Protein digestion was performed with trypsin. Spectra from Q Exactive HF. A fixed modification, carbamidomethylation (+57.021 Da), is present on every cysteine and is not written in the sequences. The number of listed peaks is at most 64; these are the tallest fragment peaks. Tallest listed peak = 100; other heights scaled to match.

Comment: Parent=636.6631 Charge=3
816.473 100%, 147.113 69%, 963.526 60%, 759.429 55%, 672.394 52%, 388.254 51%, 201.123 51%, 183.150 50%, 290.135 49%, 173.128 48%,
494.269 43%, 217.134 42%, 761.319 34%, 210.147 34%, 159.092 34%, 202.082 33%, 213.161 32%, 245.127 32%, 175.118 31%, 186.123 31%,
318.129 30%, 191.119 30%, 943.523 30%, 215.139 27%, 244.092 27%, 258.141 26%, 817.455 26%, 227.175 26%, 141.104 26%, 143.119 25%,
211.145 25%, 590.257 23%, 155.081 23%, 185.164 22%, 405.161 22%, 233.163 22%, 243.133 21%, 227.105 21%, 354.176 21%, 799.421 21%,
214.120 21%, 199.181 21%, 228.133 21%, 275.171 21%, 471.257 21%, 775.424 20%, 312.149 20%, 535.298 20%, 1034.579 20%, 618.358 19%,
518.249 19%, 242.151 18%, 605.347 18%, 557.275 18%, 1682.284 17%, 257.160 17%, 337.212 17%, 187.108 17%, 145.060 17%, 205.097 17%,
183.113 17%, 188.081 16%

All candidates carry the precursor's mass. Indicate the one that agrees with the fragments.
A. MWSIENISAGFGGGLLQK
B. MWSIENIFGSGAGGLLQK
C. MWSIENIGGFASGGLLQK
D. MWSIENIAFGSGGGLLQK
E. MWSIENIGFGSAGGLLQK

D; MWSIENIAFGSGGGLLQK. Match counts for b and y ions: 9 for A, 8 for B, 8 for C, 12 for D and 8 for E.

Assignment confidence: very high
Fragment annotation: y1 147.113; imm(W) 159.092; internal GSG 202.082; internal GGL 228.133; y2-H2O 257.160; y2-NH3 258.141; y2 275.171; a2 290.135; b2 318.129; y3 388.254; b3 405.161; b4 518.249; y7 672.394; y8 759.429; b6 761.319; y9-NH3 799.421; y9 816.473; y10 963.526; y11 1034.579